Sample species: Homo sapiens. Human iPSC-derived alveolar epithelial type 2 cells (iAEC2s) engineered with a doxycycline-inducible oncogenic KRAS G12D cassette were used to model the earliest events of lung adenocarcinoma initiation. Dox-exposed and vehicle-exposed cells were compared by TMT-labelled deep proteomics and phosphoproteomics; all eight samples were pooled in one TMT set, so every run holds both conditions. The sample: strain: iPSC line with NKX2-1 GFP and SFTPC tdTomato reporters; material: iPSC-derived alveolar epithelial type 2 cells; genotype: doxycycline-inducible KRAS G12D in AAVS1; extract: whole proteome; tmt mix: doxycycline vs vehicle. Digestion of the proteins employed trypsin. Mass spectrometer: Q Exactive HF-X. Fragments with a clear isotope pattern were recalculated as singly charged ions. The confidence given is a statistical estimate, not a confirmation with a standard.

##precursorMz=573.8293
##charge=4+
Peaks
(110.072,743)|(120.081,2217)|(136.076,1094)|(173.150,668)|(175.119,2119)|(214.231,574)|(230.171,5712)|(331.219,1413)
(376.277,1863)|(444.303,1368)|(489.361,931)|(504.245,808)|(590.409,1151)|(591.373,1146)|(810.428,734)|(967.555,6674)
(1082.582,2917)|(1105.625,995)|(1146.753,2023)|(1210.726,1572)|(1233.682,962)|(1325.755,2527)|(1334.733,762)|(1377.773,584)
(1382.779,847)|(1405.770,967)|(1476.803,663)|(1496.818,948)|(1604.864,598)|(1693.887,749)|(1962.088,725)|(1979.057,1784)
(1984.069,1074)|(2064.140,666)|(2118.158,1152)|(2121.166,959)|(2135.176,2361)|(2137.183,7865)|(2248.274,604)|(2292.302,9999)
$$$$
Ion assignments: y1 +R 175.119, y6 967.555, y7 +D 1082.582, y12 1962.088, b1 +[TMT6plex]-T 331.219, b2 +I 444.303, b3 +F 591.373, b6 +FK[TMT6plex]D 1210.726, b7 +D 1325.755, b8 +G 1382.779, b9 +N 1496.818, precursor 2292.302, imm(F) 120.081, imm(Y) 136.076, tag ion 230.171
Leading candidate: [TMT6plex]-TIFFK[TMT6plex]DDGNYK[TMT6plex]TR
Estimated probability: 99%
Close rivals: none in contention
Chemical formula: C97[13C]12H169N22[15N]3O28
Calculated mass: 2291.2883 Da
Precursor mass error: -0.1 ppm
Share of listed intensity explained: 56%
Bonds covered: 8 of 12
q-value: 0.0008
From protein: Green fluorescent protein (GFP, P42212)
Protein positions: 97-109
Species: Aequorea victoria
Observed mass: 2291.288 Da